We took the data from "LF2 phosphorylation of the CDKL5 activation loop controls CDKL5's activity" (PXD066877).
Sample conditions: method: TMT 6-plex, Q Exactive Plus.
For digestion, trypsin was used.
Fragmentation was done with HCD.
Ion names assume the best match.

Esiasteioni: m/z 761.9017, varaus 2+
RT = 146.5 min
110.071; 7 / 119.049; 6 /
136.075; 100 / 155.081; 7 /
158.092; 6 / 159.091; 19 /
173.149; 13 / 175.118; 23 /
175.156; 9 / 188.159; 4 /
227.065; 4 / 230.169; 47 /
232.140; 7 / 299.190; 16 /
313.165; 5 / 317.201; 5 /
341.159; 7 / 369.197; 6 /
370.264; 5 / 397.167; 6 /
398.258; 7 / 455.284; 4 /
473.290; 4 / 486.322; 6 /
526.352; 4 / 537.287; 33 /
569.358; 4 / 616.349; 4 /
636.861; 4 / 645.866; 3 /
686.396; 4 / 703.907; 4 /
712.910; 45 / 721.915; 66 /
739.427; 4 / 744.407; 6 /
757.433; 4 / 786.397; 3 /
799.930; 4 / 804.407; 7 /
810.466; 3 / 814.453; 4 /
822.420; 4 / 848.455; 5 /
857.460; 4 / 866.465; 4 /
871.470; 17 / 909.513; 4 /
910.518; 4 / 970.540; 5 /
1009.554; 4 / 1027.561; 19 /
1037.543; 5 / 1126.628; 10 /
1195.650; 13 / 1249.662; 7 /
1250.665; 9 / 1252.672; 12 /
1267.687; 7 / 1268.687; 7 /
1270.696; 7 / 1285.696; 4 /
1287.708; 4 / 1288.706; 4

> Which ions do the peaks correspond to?
175.118 y1 +R; 686.396 y6; 757.433 y7 +A; 814.453 y8 +G; 871.470 y9 +G; 970.540 y10 +V; 1027.561 y11 +G; 1126.628 y12 +V; 397.167 b1 +[TMT6plex]-S[Phospho]; 158.092 y1-NH3; 398.258 b2-H3PO4; 455.284 b3-H3PO4; 739.427 b7-H3PO4; 810.466 b8-H3PO4; 1009.554 b10-H3PO4; 712.910 precursor-H3PO4++; 230.169 intact tag

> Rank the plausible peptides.
1. [TMT6plex]-S[Phospho]VGVGGAAAQQLR, probability 99%

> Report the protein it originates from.
Uncharacterized protein (CHLRE_13g563006v5, A0A2K3CZ20), residues 147 to 159.